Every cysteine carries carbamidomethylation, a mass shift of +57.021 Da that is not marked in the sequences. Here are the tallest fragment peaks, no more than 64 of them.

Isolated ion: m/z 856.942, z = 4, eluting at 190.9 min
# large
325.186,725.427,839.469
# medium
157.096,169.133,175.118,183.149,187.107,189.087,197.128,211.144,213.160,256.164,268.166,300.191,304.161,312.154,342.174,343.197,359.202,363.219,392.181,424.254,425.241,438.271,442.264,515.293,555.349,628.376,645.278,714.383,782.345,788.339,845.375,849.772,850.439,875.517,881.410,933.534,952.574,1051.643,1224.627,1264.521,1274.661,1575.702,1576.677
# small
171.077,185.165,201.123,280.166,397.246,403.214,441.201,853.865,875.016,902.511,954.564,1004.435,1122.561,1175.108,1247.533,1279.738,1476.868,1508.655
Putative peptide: GVVSVIMPVEDMPHDANGTPVDIVLNPLGVPSR (good, 90%)
PTMs: none
Formula: C150H246N40O47S2
Calculated mass: 3423.7530 Da
Matched intensity: 57%
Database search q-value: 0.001
Protein: DNA-directed RNA polymerase subunit beta (rpoB, Q51561)
Protein positions: 1091-1123
Organism: Pseudomonas aeruginosa
What each peak is:
725.427 y(7)
839.469 y(8)
325.186 b(4)-H2O
312.154 internal PVD
359.202 y(3)
515.293 y(5)
424.254 b(5)-H2O
169.133 internal PV-CO
343.197 b(4)
256.164 b(3)
157.096 b(2)
363.219 y(7)++
425.241 internal PVDI
175.118 y(1)
442.264 b(5)
211.144 internal PL
300.191 internal SVI
197.128 internal PV
187.107 internal VS
183.149 internal PL-CO
342.174 y(3)-NH3
268.166 internal PLG
438.271 internal LNPL
213.160 internal VI
555.349 b(6)
628.376 y(6)
1279.738 y(12)
185.165 internal VI-CO

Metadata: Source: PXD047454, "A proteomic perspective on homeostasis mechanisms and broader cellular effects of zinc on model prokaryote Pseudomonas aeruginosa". Species: Pseudomonas aeruginosa PAO1. Conditions of this sample: material: cells; medium: M9 minimal medium; time: 16 h (mid-log phase). The proteins underwent trypsin digestion. Recorded on Q Exactive.